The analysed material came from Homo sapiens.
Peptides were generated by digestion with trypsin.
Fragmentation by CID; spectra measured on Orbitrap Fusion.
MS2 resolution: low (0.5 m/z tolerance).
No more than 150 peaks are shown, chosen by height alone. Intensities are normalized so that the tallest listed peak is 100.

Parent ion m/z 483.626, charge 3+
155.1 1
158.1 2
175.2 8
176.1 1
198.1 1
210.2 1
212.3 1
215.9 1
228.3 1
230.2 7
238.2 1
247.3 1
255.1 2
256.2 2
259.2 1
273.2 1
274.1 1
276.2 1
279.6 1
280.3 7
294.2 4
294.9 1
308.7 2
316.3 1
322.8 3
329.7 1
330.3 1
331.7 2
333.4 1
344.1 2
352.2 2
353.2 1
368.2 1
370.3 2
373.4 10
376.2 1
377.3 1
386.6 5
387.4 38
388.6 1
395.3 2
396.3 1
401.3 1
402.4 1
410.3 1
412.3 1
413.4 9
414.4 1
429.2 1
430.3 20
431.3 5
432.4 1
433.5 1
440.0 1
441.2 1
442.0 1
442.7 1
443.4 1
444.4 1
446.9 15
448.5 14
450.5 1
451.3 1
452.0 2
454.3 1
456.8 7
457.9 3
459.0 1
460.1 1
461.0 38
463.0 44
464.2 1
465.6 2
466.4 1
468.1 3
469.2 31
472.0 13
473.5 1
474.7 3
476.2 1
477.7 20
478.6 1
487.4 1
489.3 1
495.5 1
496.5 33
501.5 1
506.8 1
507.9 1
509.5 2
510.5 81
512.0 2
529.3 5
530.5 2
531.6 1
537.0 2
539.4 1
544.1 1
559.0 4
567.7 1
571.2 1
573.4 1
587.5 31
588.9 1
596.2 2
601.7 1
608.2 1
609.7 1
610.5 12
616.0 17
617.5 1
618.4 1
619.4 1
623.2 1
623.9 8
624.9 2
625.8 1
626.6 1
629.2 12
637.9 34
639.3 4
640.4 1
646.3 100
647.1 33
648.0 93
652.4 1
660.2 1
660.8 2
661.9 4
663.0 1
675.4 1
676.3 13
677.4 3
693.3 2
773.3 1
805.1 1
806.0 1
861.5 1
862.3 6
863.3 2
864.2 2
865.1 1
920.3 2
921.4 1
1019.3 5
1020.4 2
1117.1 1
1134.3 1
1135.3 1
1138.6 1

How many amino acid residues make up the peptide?
9 residues long.

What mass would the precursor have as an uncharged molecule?
With 1.00728 as the proton mass, (m/z − 1.00728) × 3 = 1447.856 Da.

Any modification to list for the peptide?
Yes. What should be reported: a TMT 6/10/11-plex tag on the N-terminus and a TMT 6/10/11-plex tag on K1.

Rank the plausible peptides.
[TMT6plex]-K[TMT6plex]GEFVPGTR
Chance of being right: 0.99

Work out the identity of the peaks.
175.2	y1
256.2	y5-H2O++
294.2	b1++
322.8	b2++
387.4	b3++
413.4	y4-NH3
414.4	y4-NH3 13C
430.3	y4
431.3	y4 13C
461.0	b4++
477.7	parent-H2O+++
510.5	b5++
529.3	y5
559.0	b6++
587.5	b1 or b7++
629.2	b8-H2O++
637.9	b8++
676.3	y6
677.4	y6 13C
862.3	y8
863.3	y8 13C

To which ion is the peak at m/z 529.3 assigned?
That peak, m/z 529.3, is y5: the last 5 residues (VPGTR), charge 1+.

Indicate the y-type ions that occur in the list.
y1, y4, y5, y6 and y8.

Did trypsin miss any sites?
n = 1; after K1.

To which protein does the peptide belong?
RNA-binding protein Nova-1 (NOVA1, P51513), residues 460 to 468.